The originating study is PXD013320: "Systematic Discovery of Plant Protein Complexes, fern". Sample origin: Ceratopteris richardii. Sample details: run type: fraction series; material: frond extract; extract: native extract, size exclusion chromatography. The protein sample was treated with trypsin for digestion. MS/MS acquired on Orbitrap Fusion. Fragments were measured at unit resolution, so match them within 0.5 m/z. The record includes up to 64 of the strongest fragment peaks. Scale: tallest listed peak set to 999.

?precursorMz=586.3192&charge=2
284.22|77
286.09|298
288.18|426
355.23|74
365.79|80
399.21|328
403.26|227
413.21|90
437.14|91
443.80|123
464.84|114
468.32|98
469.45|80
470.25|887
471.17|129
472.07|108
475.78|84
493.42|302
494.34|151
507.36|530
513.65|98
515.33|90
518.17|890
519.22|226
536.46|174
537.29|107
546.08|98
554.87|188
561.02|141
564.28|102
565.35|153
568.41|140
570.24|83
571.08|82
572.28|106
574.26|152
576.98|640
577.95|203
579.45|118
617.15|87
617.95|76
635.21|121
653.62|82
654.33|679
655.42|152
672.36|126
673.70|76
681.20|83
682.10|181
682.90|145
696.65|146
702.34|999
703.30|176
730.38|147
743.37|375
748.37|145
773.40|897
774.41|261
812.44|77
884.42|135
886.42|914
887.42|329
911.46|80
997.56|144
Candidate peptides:
1. DAVLALADDLR (confidence 99%)
Elemental formula: C50H86N14O18 | Precursor mass error: -0.5 ppm | Bonds covered: 8 of 10 | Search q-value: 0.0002 | From protein: Tyrosinase copper-binding domain-containing protein (KP509_03G065100, A0A8T2V3L4) | Organism: Ceratopteris richardii | Precursor neutral mass: 1170.624 Da
Identified fragments:
286.09	b3
288.18	y2
399.21	b4
403.26	y3
443.80	y8²⁺
470.25	b5
471.17	b5 13C
493.42	y9²⁺
518.17	y4
519.22	y4 13C
565.35	b6-H2O
572.28	y5-NH3
576.98	precursor-H2O²⁺
654.33	b7
655.42	b7 13C
702.34	y6
703.30	y6 13C
773.40	y7
774.41	y7 13C
884.42	b9
886.42	y8
887.42	y8 13C
997.56	b10